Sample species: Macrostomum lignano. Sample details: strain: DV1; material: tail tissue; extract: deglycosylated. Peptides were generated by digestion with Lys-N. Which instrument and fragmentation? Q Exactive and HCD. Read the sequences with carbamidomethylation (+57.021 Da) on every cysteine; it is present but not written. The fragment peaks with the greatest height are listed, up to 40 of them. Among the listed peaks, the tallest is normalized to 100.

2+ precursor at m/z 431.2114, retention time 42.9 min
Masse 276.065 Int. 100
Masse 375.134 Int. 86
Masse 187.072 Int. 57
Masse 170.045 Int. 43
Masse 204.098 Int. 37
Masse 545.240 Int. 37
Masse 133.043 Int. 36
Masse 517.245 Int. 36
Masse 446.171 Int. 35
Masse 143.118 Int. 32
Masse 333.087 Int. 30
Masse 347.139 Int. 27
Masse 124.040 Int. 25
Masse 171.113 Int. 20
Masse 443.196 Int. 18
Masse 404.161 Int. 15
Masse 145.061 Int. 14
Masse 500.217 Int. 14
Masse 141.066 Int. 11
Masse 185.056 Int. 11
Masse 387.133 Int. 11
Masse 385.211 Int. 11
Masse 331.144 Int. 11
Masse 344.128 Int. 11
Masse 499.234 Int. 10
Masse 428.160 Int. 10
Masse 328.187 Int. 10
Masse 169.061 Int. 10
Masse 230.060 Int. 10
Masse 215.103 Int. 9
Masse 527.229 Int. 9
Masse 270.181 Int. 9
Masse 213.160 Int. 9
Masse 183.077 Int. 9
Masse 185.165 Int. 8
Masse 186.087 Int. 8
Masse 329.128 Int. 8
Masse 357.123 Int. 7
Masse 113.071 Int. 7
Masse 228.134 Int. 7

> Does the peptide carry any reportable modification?
No modifications to list.

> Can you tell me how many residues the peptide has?
Its length is 8 residues.

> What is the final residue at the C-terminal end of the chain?
Alanine (A)

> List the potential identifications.
CDVLGLNA
Probability: 98%

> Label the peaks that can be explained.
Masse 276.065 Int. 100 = b(2)
Masse 375.134 Int. 86 = b(3)
Masse 187.072 Int. 57 = y(2)-NH3
Masse 170.045 Int. 43 = unknown
Masse 204.098 Int. 37 = y(2)
Masse 545.240 Int. 37 = b(5)
Masse 133.043 Int. 36 = a(1)
Masse 517.245 Int. 36 = a(5)
Masse 446.171 Int. 35 = unknown
Masse 143.118 Int. 32 = int. LG-CO
Masse 333.087 Int. 30 = unknown
Masse 347.139 Int. 27 = a(3)
Masse 124.040 Int. 25 = unknown
Masse 171.113 Int. 20 = int. LG
Masse 443.196 Int. 18 = unknown
Masse 404.161 Int. 15 = unknown
Masse 145.061 Int. 14 = unknown
Masse 500.217 Int. 14 = unknown
Masse 141.066 Int. 11 = unknown
Masse 185.056 Int. 11 = unknown
Masse 387.133 Int. 11 = unknown
Masse 385.211 Int. 11 = int. DVLG
Masse 331.144 Int. 11 = unknown
Masse 344.128 Int. 11 = unknown
Masse 499.234 Int. 10 = unknown
Masse 428.160 Int. 10 = unknown
Masse 328.187 Int. 10 = int. DVL
Masse 169.061 Int. 10 = unknown
Masse 230.060 Int. 10 = unknown
Masse 215.103 Int. 9 = int. DV
Masse 527.229 Int. 9 = b(5)-H2O
Masse 270.181 Int. 9 = int. VLG
Masse 213.160 Int. 9 = int. VL
Masse 183.077 Int. 9 = unknown
Masse 185.165 Int. 8 = int. VL-CO
Masse 186.087 Int. 8 = y(2)-H2O
Masse 329.128 Int. 8 = unknown
Masse 357.123 Int. 7 = b(3)-H2O
Masse 113.071 Int. 7 = unknown
Masse 228.134 Int. 7 = int. LN

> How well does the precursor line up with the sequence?
By calculation the m/z is 431.2104, which means an error of +2.4 ppm.

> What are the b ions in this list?
b2, b3 and b5.